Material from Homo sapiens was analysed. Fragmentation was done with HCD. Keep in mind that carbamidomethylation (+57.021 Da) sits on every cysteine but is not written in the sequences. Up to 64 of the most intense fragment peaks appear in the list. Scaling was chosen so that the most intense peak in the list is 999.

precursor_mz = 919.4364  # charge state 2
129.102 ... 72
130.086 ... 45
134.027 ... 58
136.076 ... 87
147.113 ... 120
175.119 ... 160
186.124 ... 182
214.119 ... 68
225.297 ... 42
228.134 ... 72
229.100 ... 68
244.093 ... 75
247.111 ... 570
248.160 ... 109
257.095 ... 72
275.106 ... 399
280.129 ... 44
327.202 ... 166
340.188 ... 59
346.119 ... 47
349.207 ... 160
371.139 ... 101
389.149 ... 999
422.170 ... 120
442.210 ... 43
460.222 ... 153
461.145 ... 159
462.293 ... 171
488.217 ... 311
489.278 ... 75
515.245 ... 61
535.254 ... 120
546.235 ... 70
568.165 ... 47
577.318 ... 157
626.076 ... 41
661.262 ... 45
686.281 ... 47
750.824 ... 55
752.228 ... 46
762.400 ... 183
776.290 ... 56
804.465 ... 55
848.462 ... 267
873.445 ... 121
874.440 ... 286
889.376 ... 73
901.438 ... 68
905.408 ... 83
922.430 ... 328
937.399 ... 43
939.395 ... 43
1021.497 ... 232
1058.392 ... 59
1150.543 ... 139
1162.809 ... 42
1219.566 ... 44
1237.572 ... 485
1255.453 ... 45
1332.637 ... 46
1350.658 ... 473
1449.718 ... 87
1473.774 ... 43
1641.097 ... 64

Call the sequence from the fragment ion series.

Converting the precursor at m/z 919.4364 (2+) to neutral mass gives 1836.858 Da.

y series (read from the C-terminus; start 19.018, water plus a proton):
y1 147.113: +128.095 = K
y2 248.160: +101.047 = T
y3 349.207: +101.047 = T
y4 462.293: +113.086 = L/I
y5 577.318: +115.025 = D
y7 762.400: +185.082 = a gap (could be A + N, or G + Q, in either order)
y8 922.430: +160.030 = C(+57.02)
y9 1021.497: +99.067 = V
y10 1150.543: +129.046 = E
y11 1237.572: +87.029 = S
y12 1350.658: +113.086 = L/I
y13 1449.718: +99.060 = V
Gap between the last y ion and the whole peptide (MH+): 388.15 = a stretch that the mass alone does not identify

From a start of one proton (1.007), the b ions read from the N-terminal end:
b 389.149: +388.142 = a stretch that the mass alone does not identify
b 488.217: +99.068 = V

Sequence with mass gaps: [gap 388.142]VLSEVC[gap 185.082]DLTTK. Mass does not tell L from I, so L stands for either.

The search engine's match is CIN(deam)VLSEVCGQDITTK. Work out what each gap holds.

388.142 Da is C(cam)IN(deam), whose residues add up to 388.142.
185.082 Da is GQ, whose residues add up to 185.080.
Total: 1836.860 Da calculated, 1836.858 Da from the precursor.

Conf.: 0.99
Annotated peaks: 147.113 y1; 248.160 y2; 349.207 y3; 462.293 y4; 577.318 y5; 762.400 y7; 922.430 y8; 1021.497 y9; 1150.543 y10; 1237.572 y11; 1350.658 y12; 1449.718 y13; 389.149 b3; 488.217 b4; 129.102 y1-H2O; 130.086 y1-NH3; 905.408 y8-NH3; 1219.566 y11-H2O; 1332.637 y12-H2O; 371.139 b3-H2O; 460.222 a4; 244.093 int(QD); 346.119 int(CGQ); 461.145 int(CGQD)